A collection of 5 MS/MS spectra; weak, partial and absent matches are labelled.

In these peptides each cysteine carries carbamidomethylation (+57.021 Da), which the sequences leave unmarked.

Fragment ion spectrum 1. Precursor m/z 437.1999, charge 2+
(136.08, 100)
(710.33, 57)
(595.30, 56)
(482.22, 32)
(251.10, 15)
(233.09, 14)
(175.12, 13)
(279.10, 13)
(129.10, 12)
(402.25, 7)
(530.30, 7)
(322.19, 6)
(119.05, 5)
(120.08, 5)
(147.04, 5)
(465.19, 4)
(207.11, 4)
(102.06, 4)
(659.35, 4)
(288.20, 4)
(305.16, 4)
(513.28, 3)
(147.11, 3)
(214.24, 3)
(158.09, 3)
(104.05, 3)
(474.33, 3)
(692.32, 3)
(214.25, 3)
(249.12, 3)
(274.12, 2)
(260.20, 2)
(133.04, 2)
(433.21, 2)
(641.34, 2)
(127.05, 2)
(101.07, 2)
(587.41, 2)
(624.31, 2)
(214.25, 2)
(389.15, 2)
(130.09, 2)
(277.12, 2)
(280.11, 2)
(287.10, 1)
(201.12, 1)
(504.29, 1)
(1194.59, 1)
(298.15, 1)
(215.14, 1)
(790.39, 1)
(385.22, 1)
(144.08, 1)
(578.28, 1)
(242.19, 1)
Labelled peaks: nothing assigned
Assignment: no reliable match

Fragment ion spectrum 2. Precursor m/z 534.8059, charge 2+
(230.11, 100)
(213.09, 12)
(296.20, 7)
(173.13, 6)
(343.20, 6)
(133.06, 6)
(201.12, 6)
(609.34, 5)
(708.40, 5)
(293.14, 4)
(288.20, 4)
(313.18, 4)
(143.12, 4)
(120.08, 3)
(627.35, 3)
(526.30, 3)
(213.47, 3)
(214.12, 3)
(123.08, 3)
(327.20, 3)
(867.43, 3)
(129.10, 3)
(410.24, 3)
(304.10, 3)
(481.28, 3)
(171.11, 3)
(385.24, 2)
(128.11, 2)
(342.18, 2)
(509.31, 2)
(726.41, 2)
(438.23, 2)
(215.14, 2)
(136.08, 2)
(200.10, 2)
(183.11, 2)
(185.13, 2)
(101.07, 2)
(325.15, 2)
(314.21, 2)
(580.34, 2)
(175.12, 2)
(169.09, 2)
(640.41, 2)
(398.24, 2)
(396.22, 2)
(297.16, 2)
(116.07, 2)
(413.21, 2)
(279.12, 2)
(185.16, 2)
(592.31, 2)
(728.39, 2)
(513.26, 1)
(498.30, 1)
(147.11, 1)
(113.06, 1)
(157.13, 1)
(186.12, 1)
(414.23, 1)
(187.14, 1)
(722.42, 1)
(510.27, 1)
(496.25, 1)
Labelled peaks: y1 +K 147.11, y4 +HIT 498.30, y5 +E 627.35, b2 +TQ 230.11, y1-H2O 129.10, y4-NH3 481.28, y5-H2O 609.34, y6-H2O 722.42, b2-NH3 213.09, parent-NH3++ 526.30, int. IT-CO 187.14, int. IT 215.14, immonium Q 101.07
Assignment: TQVIEHITK
Posterior probability: 45%
Alternative assignments: TQIVEHITK 10%
The peaks leave doubt about the order of one residue pair.

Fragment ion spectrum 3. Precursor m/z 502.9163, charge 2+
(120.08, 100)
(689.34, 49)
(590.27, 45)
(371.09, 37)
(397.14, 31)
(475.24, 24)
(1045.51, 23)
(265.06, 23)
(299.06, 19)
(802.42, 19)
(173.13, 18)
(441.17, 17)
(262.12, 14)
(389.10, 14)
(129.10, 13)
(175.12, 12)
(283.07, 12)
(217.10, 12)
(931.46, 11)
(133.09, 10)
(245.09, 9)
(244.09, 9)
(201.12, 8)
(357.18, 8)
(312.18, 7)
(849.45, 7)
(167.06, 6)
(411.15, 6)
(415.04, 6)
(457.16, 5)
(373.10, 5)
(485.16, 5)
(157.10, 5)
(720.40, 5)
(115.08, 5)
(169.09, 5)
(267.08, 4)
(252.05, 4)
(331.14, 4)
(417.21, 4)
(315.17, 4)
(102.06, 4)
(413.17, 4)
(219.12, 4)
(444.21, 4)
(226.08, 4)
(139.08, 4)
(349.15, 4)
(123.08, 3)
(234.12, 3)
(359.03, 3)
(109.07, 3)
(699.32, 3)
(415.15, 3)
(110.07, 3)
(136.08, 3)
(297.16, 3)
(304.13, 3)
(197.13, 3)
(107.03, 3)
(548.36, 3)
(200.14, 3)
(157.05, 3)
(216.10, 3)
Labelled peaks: nothing assigned
Assignment: no peptide assigned

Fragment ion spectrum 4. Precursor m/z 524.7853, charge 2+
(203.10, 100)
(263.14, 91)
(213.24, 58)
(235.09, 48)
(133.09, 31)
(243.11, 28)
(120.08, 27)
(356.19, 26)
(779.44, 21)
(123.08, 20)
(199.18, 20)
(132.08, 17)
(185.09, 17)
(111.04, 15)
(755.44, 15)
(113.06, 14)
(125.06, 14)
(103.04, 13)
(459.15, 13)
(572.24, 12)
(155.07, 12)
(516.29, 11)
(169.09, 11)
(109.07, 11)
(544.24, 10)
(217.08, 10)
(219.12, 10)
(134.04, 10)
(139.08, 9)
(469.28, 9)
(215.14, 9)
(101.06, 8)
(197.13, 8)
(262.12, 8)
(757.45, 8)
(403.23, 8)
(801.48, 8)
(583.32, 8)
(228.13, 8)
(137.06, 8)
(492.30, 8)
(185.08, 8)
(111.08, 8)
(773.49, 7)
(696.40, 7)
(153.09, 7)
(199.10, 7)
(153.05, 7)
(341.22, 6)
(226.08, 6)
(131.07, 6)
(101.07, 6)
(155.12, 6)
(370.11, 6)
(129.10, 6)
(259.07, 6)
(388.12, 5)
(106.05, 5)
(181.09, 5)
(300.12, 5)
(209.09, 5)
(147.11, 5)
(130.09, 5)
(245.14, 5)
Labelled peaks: nothing assigned
Assignment: no peptide assigned

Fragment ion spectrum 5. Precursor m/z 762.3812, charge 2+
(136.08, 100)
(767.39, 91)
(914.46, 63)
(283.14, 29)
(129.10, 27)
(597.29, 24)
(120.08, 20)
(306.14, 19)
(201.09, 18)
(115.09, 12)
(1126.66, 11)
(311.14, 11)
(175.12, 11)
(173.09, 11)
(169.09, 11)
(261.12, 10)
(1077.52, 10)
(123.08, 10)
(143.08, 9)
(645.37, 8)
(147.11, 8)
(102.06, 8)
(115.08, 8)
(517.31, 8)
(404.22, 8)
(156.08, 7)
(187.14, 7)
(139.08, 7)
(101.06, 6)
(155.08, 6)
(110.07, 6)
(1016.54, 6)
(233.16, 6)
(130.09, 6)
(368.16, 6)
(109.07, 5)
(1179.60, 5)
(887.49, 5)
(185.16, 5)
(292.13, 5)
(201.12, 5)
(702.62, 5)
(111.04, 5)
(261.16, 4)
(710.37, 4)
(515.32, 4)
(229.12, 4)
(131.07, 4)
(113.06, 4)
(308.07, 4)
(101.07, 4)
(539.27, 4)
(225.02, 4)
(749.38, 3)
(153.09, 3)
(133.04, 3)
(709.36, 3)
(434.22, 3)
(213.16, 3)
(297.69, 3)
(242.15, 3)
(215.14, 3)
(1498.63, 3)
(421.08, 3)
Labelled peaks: nothing assigned
Assignment: none found

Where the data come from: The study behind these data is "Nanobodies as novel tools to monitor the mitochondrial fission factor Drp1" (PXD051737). The sample was sourced from Homo sapiens. Digestion of the proteins employed trypsin. These spectra were measured on Q Exactive HF. Fragment m/z values are singly charged equivalents where a charge could be assigned, and as recorded otherwise.